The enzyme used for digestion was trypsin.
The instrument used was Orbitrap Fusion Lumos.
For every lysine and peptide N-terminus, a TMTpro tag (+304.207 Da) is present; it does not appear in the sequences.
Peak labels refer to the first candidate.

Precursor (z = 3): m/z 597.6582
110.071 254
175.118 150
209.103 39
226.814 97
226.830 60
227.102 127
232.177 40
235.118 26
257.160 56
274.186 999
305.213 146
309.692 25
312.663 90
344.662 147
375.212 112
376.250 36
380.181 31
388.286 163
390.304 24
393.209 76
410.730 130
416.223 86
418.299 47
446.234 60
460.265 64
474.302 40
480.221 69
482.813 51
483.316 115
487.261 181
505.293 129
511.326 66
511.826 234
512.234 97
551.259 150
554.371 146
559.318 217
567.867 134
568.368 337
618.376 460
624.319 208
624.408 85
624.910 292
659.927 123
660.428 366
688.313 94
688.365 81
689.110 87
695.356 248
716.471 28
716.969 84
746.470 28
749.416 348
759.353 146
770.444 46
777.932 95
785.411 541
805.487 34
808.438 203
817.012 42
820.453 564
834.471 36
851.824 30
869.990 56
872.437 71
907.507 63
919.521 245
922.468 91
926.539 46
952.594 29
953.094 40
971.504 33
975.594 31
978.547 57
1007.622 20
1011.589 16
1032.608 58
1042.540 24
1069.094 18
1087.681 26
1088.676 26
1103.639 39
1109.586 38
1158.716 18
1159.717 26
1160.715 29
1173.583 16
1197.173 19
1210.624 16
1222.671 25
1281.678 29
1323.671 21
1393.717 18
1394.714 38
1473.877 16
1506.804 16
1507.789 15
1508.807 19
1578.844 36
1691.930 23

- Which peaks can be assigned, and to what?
  y1	175.118
y4	480.221
y5	551.259
y6	688.313
y6++	344.662
y7	759.353
y7++	380.181
y8	872.437
y9	971.504
y10	1042.540
y11	1173.583
b1	376.250
b2	505.293
b3	618.376
b4	749.416
b5	820.453
b6	919.521
b7	1032.608
b8	1103.639
y4-CH4SO	416.223
y5-CH4SO	487.261
y6-CH4SO	624.319
y6-CH4SO++	312.663
y7-CH4SO	695.356
y8-CH4SO	808.438
y9-CH4SO	907.507
y10-CH4SO	978.547
y11-CH4SO	1109.586
y12-CH4SO	1222.671
H immonium	110.071
tag ion	305.213

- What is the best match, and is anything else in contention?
  AELMAVLAHAGM(ox)TR [high]

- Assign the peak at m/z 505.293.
  m/z 505.293 is b2: the first 2 residues (AE), charge 1+.

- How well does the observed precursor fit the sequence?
  Since the calculated m/z is 597.6574, the error works out to +1.3 ppm.

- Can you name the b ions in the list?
  b1, b2, b3, b4, b5, b6, b7 and b8.

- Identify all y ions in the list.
  y1, y4, y5, y6, y7, y8, y9, y10 and y11.